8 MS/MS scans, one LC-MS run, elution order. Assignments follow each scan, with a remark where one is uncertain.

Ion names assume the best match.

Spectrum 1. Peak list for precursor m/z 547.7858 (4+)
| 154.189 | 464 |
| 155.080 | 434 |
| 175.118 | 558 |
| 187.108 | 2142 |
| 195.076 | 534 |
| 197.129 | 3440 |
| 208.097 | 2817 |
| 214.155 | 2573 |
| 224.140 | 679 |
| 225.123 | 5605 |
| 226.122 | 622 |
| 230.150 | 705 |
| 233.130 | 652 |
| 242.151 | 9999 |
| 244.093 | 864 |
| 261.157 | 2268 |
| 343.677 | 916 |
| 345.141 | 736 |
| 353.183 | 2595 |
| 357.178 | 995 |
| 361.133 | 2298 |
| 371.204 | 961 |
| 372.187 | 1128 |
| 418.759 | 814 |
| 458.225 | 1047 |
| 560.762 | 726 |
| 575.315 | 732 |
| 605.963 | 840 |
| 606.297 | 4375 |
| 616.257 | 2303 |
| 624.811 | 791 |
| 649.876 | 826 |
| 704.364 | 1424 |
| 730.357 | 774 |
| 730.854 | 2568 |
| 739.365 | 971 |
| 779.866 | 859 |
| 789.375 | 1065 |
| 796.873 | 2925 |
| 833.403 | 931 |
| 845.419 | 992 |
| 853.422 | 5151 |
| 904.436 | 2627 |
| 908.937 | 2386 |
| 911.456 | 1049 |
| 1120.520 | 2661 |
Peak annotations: 261.16 (y2), 575.32 (y4), 704.36 (y5), 833.40 (y6), 904.44 (y7), 1120.52 (y9), 560.76 (y9++), 624.81 (y10++), 739.37 (y12++), 796.87 (y13++), 853.42 (y14++), 242.15 (b2), 371.20 (y3-H2O), 372.19 (y3-NH3), 343.68 (y5-H2O++), 730.36 (y12-H2O++), 730.85 (y12-NH3++), 908.94 (y15-NH3++), 224.14 (b2-H2O), 225.12 (b2-NH3), 214.16 (a2), 230.15 (TK internal), 244.09 (DQ internal), 345.14 (DQT internal), 357.18 (QLD internal), 458.23 (LDQT internal)
Interpretation: LQLQLDQTKTDAEEK[Carboxymethyl]QNK
Est. probability: 0.75

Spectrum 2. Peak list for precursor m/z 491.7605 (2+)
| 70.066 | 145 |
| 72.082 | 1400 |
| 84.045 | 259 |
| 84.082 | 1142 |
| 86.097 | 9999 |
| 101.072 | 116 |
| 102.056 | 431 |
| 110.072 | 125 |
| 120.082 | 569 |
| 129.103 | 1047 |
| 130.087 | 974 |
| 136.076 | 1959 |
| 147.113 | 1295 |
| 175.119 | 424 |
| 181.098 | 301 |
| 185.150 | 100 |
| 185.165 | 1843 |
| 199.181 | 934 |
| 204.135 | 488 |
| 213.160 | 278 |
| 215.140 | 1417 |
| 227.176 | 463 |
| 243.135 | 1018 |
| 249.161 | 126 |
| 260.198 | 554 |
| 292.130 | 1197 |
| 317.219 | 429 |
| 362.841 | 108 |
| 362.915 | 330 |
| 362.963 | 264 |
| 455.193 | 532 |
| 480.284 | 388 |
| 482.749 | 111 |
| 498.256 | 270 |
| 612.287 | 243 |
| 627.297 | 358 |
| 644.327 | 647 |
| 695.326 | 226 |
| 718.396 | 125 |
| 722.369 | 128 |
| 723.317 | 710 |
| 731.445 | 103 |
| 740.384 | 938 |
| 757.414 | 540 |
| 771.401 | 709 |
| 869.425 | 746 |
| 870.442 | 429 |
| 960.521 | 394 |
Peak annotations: 147.11 (y1), 260.20 (y2), 498.26 (y4), 627.30 (y5), 740.38 (y6), 869.43 (y7), 243.14 (b2), 723.32 (b6), 129.10 (y1-H2O), 130.09 (y1-NH3), 722.37 (y6-H2O), 215.14 (a2), 695.33 (a6), 482.75 (p-H2O++), 84.05 (E-H2O immonium), 84.08 (K-NH3 immonium), 86.10 (L/I immonium), 102.06 (E immonium)
Interpretation: LEIESEIK with a sodium ion in place of a proton (+21.982 Da); the site is not settled
Est. probability: 0.90

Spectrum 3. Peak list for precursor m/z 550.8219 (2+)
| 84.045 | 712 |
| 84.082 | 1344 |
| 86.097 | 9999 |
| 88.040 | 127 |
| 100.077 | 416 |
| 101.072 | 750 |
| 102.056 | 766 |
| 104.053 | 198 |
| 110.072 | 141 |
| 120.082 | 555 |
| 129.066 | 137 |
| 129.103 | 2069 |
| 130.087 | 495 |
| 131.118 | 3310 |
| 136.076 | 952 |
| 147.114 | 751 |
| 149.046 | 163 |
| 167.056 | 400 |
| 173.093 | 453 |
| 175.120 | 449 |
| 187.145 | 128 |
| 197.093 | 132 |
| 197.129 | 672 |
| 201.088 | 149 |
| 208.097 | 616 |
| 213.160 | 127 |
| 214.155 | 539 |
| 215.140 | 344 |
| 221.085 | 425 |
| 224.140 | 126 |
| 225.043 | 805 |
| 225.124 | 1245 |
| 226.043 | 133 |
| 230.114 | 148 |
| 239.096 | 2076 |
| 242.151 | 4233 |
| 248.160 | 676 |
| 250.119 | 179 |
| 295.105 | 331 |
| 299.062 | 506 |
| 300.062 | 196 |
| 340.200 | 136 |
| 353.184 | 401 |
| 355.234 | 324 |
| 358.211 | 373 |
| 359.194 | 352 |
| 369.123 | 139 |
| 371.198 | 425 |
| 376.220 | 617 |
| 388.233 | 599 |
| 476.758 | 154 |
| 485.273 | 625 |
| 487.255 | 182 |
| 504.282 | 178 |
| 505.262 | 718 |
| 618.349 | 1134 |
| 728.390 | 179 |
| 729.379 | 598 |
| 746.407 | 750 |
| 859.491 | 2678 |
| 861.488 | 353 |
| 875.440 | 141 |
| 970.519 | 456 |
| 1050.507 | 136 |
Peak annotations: no ion series assigned
Interpretation: unknown

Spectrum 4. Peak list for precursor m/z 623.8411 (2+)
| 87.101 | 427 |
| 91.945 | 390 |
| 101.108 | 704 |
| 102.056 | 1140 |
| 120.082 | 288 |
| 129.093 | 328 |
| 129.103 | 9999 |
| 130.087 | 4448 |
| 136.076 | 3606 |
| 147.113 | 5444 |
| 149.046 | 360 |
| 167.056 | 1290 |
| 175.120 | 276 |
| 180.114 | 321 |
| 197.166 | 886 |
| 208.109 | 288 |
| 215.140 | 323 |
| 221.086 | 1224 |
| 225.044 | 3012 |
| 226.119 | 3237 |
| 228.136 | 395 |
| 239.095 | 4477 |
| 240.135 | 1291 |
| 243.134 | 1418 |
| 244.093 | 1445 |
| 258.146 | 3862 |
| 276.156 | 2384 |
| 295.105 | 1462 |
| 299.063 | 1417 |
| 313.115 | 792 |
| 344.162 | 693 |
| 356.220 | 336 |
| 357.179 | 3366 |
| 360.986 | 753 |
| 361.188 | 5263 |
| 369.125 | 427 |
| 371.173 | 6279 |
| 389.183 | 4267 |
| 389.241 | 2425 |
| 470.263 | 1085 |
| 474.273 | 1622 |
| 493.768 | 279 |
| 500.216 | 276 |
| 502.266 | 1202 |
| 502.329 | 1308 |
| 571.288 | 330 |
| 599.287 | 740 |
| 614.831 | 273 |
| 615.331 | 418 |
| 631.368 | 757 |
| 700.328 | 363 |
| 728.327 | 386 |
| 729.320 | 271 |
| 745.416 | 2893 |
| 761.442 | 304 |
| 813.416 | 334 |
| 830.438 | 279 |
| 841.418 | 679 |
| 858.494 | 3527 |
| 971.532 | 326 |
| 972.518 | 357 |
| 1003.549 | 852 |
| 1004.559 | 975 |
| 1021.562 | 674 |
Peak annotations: 147.11 (y1), 276.16 (y2), 389.24 (y3), 502.33 (y4), 631.37 (y5), 745.42 (y6), 858.49 (y7), 1021.56 (y8), 226.12 (b2), 389.18 (b3), 502.27 (b4), 971.53 (b8), 129.10 (y1-H2O), 130.09 (y1-NH3), 258.15 (y2-H2O), 1003.55 (y8-H2O), 208.11 (b2-H2O), 371.17 (b3-H2O), 599.29 (b5-NH3), 728.33 (b6-NH3), 841.42 (b7-NH3), 361.19 (a3), 474.27 (a4), 614.83 (p-H2O++), 615.33 (p-NH3++), 215.14 (EL-CO internal), 228.14 (IN internal), 243.13 (EL internal), 244.09 (NE internal), 356.22 (ELL internal), 357.18 (INE internal), 470.26 (INEL internal), 101.11 (K immonium), 102.06 (E immonium), 136.08 (Y immonium), 1004.56 (y8-H2O isotope)
Interpretation: D[Dehydrated]KYINELLEK
Est. probability: 0.90

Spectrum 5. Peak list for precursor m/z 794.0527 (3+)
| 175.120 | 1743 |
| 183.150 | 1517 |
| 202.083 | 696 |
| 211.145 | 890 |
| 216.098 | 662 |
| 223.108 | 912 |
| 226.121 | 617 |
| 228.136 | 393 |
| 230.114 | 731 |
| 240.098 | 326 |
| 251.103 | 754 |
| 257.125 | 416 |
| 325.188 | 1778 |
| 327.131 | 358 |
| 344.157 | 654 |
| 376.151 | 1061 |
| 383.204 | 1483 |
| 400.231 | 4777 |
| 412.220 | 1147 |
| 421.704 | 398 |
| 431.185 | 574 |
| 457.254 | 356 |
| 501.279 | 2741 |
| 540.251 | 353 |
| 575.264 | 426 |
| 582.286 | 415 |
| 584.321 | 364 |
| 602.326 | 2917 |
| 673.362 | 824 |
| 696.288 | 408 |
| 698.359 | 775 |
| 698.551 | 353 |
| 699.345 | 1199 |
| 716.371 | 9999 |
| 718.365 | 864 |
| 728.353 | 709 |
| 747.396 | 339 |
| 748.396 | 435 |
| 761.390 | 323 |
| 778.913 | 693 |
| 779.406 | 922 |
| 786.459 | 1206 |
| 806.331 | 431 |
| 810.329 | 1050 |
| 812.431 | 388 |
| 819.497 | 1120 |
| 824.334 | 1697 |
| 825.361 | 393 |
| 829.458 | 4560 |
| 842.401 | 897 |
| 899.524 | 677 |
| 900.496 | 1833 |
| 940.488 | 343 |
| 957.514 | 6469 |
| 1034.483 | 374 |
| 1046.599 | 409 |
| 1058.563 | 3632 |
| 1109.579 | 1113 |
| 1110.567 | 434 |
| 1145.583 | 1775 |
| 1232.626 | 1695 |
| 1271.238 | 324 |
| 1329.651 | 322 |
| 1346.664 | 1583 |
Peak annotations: 175.12 (y1), 400.23 (y3), 501.28 (y4), 602.33 (y5), 716.37 (y6), 829.46 (y7), 900.50 (y8), 957.51 (y9), 1058.56 (y10), 1145.58 (y11), 1232.63 (y12), 1346.66 (y13), 778.91 (y15++), 251.10 (b2), 696.29 (b6), 824.33 (b7), 1034.48 (b9), 383.20 (y3-NH3), 584.32 (y5-H2O), 698.36 (y6-H2O), 699.35 (y6-NH3), 812.43 (y7-NH3), 940.49 (y9-NH3), 1329.65 (y13-NH3), 376.15 (b3-H2O), 806.33 (b7-H2O), 223.11 (a2), 183.15 (PL-CO internal), 202.08 (NS internal), 211.15 (PL internal), 216.10 (SQ internal), 226.12 (QP internal), 228.14 (LN internal), 230.11 (TGA internal), 257.13 (QQ internal), 325.19 (PLN internal), 344.16 (SQQ internal), 412.22 (PLNS internal)
Interpretation: YSE[Methyl]SSQQPLNSSTGAINTTPQR
Est. probability: 0.90

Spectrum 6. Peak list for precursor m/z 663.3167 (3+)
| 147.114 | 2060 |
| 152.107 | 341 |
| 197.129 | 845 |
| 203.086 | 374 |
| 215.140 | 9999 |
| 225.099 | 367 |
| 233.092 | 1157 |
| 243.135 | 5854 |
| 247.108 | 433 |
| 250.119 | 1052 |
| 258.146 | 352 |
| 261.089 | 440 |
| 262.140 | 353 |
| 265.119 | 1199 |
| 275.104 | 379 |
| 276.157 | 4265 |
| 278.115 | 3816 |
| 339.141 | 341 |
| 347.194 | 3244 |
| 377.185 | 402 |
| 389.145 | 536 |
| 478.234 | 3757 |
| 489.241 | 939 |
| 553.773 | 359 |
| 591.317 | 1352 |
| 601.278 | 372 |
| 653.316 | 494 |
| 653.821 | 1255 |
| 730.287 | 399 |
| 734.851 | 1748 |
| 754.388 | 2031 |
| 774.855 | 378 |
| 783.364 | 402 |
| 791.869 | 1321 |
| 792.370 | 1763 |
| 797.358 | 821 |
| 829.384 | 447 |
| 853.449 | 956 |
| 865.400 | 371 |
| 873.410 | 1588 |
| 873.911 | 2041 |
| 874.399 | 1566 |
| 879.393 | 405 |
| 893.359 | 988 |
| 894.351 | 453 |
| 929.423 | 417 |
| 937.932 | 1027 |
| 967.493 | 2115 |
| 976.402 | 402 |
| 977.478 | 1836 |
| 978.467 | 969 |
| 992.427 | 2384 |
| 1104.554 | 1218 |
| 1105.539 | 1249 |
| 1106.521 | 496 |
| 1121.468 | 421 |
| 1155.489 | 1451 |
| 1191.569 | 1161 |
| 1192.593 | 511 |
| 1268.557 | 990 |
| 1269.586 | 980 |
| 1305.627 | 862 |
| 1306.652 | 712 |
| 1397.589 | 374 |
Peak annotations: no ion series assigned
Interpretation: unknown

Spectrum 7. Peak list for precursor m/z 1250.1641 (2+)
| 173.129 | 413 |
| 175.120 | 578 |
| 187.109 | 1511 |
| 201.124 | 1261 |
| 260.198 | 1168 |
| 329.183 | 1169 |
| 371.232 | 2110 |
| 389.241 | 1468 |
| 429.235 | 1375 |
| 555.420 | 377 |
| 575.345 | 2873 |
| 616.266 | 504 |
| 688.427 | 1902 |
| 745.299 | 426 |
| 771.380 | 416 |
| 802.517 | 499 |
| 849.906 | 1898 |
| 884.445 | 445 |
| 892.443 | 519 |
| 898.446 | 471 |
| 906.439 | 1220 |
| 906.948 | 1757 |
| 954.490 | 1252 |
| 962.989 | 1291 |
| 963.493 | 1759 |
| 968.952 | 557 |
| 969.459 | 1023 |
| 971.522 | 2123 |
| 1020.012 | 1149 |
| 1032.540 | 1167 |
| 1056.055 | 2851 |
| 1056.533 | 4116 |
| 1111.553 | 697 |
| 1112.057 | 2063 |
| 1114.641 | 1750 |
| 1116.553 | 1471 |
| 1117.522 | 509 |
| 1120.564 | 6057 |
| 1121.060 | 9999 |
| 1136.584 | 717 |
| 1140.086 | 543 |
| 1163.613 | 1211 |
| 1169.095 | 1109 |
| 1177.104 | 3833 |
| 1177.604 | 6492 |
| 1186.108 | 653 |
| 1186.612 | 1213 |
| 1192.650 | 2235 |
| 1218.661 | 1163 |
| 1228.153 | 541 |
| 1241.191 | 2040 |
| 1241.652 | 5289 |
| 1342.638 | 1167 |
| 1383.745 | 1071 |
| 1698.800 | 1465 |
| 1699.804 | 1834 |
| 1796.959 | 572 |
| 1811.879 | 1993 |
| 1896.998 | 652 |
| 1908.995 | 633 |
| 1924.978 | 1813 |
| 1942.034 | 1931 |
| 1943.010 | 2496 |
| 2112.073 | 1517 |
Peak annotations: 260.20 (y2), 389.24 (y3), 575.35 (y4), 688.43 (y5), 1192.65 (y20++), 616.27 (b6), 745.30 (b7), 1116.55 (b10), 1342.64 (b12), 1698.80 (b15), 849.91 (b15++), 1811.88 (b16), 906.44 (b16++), 1924.98 (b17), 962.99 (b17++), 1056.06 (b18++), 1120.56 (b19++), 1177.10 (b20++), 371.23 (y3-H2O), 954.49 (b17-NH3++), 1111.55 (b19-H2O++), 1112.06 (b19-NH3++), 201.12 (a2), 1241.65 (p-NH3++), 429.24 (LK[Carboxymethyl]E internal), 906.95 (b16++ isotope), 963.49 (b17++ isotope), 1121.06 (b19++ isotope), 1177.60 (b20++ isotope), 1699.80 (b15 isotope)
Interpretation: DLSGNEESKRPENLEILK[Carboxymethyl]EIK
Est. probability: 0.75

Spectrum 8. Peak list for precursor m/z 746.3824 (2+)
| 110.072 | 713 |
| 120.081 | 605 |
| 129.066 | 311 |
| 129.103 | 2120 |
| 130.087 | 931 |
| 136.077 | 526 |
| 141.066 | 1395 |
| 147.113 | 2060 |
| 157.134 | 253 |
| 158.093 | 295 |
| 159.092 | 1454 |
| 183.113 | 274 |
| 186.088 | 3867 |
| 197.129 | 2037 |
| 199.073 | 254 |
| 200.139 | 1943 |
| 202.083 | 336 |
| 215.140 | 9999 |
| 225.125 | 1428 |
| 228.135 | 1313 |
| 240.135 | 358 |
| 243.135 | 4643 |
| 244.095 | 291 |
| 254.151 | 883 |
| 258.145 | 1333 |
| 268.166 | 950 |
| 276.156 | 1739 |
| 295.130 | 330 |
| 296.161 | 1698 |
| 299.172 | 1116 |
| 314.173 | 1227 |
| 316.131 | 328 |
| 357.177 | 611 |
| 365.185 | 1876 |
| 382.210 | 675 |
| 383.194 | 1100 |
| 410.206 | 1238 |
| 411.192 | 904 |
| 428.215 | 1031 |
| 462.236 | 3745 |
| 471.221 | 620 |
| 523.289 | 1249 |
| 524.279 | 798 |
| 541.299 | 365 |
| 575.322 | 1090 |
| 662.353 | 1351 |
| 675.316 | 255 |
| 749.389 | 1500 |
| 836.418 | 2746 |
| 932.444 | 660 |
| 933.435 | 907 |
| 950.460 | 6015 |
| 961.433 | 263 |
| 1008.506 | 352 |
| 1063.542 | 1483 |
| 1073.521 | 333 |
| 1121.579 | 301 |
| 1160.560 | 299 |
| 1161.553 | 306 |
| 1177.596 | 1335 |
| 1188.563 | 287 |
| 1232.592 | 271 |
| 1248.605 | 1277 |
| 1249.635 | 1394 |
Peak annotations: 147.11 (y1), 276.16 (y2), 462.24 (y3), 575.32 (y4), 662.35 (y5), 749.39 (y6), 836.42 (y7), 950.46 (y8), 1063.54 (y9), 1177.60 (y10), 243.14 (b2), 314.17 (b3), 428.22 (b4), 541.30 (b5), 129.10 (y1-H2O), 130.09 (y1-NH3), 258.15 (y2-H2O), 932.44 (y8-H2O), 933.44 (y8-NH3), 1160.56 (y10-NH3), 225.13 (b2-H2O), 296.16 (b3-H2O), 410.21 (b4-H2O), 411.19 (b4-NH3), 523.29 (b5-H2O), 215.14 (a2), 158.09 (AN-CO internal), 186.09 (AN internal), 200.14 (NI-CO internal), 202.08 (NS internal), 228.14 (NI internal), 299.17 (LAN internal), 316.13 (WE internal), 159.09 (W immonium)
Interpretation: ELANINSSSLWEK selected as M+1
Est. probability: 0.99

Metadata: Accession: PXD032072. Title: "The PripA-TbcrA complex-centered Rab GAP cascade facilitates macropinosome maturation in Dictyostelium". The sample was obtained from Dictyostelium discoideum. The study identifies the PripA-TbcrA complex acting as a Rab GAP cascade during macropinosome maturation in Dictyostelium. Proteins bound to PripA-GFP were pulled down with anti-GFP beads, separated by SDS-PAGE, and each lane was cut into three slices for LC-MS/MS. The digesting enzyme was trypsin. Measured on Q Exactive (HCD).